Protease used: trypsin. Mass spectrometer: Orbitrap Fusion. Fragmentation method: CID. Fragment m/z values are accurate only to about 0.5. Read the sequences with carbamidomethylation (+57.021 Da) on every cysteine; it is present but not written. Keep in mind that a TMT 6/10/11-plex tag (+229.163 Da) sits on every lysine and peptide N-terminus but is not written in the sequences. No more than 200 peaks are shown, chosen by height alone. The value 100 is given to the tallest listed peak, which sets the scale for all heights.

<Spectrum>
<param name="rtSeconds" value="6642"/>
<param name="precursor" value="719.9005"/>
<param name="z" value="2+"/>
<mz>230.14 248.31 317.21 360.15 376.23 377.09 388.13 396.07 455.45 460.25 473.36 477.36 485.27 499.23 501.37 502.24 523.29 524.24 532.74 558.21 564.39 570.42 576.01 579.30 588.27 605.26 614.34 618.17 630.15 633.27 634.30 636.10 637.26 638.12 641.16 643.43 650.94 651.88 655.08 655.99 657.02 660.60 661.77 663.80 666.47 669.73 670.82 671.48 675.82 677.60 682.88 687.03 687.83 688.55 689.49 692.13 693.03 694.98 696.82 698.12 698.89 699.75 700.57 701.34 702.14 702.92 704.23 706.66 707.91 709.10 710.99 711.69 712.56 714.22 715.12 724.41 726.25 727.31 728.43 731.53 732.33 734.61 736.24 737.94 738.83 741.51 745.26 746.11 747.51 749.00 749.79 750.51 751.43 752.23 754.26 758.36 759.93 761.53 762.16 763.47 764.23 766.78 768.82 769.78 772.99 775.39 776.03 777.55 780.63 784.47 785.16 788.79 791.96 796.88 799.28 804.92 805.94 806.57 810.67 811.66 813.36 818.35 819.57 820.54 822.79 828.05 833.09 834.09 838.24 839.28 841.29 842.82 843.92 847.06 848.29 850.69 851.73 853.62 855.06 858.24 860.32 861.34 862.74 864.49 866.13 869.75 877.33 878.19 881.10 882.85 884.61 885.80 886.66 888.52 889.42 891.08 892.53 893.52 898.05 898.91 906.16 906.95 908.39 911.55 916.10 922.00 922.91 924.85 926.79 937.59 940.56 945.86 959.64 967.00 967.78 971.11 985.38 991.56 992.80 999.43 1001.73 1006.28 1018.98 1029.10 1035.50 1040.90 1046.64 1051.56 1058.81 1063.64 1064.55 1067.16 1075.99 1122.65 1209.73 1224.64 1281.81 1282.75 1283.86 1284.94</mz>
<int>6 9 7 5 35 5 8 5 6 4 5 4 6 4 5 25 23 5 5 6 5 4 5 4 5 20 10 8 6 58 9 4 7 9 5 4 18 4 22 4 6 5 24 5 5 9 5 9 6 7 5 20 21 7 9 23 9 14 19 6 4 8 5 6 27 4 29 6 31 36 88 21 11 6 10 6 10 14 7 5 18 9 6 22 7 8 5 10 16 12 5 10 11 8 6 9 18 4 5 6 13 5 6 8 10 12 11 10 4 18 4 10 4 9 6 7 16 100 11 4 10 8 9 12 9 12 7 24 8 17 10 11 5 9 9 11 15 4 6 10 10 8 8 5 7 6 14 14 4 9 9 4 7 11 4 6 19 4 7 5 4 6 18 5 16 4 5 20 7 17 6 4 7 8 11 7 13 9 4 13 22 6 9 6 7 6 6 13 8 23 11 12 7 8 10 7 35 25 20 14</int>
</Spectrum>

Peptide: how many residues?
The peptide has 8 residues.

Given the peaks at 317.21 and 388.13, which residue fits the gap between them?
Observed 70.92, residue mass 71.04, matched to alanine (A).

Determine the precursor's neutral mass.
The expression (m/z − 1.00728) × 2 evaluates to 1437.786 Da.

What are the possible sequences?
{"SANMPWFK": "99%"}

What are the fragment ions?
317.21 (b1), 360.15 (a2), 376.23 (y1), 377.09 (y1+i), 388.13 (b2), 485.27 (b3-NH3), 502.24 (b3), 523.29 (y2), 524.24 (y2+i), 633.27 (b4), 634.30 (b4+i), 710.99 (p-H2O²⁺), 806.57 (y4), 937.59 (y5), 1051.56 (y6), 1122.65 (y7)

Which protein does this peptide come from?
Elongation factor 1-alpha 1 (EEF1A1, P68104), residues 205 to 212; it is shared, with other genes numbering 1.